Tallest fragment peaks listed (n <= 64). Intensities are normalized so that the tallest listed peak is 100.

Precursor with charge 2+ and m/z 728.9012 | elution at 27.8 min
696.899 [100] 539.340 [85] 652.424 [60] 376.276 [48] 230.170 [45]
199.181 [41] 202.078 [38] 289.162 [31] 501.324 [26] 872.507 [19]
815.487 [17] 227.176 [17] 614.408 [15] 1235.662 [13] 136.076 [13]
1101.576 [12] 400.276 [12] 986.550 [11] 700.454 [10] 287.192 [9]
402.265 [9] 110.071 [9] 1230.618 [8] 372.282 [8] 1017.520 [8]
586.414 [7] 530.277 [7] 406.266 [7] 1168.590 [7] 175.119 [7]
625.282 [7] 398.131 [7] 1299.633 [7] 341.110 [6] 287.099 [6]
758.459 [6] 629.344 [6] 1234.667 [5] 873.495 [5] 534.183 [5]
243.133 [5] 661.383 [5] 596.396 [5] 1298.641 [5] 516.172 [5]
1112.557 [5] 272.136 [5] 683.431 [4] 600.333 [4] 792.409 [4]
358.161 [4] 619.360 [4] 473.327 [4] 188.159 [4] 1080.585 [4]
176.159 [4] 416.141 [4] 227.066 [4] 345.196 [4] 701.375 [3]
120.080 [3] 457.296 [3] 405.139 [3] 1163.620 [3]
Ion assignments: 376.276 y1, 539.340 y2, 652.424 y3, 815.487 y4, 872.507 y5, 986.550 y6, 1101.576 y7, 1230.618 y8, 227.176 b2, 625.282 b6-NH3, 199.181 a2, 287.099 DNG internal, 358.161 LED internal, 416.141 EDNG internal, 136.076 Imm-Y, 230.170 whole tag
Proposed peptide: LLEDNGYIYK[TMT6plex]
Posterior probability: 0.99
Could also be: -
PTMs: a TMT 6/10/11-plex tag on K10 | Molecular formula: C65[13C]4H106N13[15N]O20 | Precursor error: +4.5 ppm | Bond coverage: 8 of 9 | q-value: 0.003 | Measured neutral mass: 1455.788 Da

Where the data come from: This one is from Chryseobacterium sp. P567. Sample details: strain: WX1; material: cells; time: 24 h; medium: doxycycline degradation medium. Digestion protease: trypsin. Spectra were acquired by HCD fragmentation; the instrument was Orbitrap Exploris 480.